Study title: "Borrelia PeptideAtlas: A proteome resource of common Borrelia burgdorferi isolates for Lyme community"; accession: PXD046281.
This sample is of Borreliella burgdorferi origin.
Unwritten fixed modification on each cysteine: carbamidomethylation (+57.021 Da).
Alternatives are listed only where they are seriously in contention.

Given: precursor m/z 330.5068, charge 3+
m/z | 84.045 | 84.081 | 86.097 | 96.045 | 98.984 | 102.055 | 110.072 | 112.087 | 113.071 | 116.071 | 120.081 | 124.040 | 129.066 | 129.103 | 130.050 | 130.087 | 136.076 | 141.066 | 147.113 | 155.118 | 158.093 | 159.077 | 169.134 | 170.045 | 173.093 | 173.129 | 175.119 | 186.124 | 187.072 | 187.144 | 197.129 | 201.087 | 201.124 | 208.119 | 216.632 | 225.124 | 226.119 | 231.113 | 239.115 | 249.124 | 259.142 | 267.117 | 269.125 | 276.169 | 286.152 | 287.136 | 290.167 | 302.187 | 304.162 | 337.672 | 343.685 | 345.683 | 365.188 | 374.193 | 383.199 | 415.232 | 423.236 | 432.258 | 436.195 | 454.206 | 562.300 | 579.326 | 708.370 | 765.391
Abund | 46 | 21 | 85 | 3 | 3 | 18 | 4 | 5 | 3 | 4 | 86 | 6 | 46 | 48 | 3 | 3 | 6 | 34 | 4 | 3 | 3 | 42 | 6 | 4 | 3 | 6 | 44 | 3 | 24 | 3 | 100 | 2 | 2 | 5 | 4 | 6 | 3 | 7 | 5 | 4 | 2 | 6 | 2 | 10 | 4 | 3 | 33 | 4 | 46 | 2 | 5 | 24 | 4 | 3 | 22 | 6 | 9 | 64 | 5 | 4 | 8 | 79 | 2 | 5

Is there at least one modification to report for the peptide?
Yes, this peptide has cyclisation to pyroglutamate on the N-terminus.

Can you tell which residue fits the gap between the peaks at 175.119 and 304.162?
Observed 129.043, residue mass 129.043, matched to glutamate (E).

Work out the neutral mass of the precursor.
988.499 Da, found by subtracting 1.00728 from the m/z and multiplying the difference by 3.

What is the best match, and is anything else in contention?
  (pyro)-EIGEFKER - very high, 99%

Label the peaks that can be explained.
- y1, 175.119
- y2, 304.162
- y3, 432.258
- y3^2+, 216.632
- y4, 579.326
- y4^2+, 290.167
- y5, 708.370
- y6, 765.391
- y6^2+, 383.199
- b2, 225.124
- y1-NH3, 158.093
- y2-H2O, 286.152
- y2-NH3, 287.136
- y3-NH3, 415.232
- y3-NH3^2+, 208.119
- y4-NH3, 562.300
- y5-H2O^2+, 345.683
- y6-H2O^2+, 374.193
- a1, 84.045
- a2, 197.129
- int GE-CO, 159.077
- int GE, 187.072
- int FK, 276.169
- imm. K-NH3, 84.081
- imm. L/I, 86.097
- imm. E, 102.055
- imm. R-NH3, 112.087
- imm. F, 120.081

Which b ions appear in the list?
b2.

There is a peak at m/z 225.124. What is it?
Identity of m/z 225.124: b2 - the first 2 residues (EI), charge 1+.

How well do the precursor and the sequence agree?
Theoretical m/z 330.5065; mass error +0.8 ppm.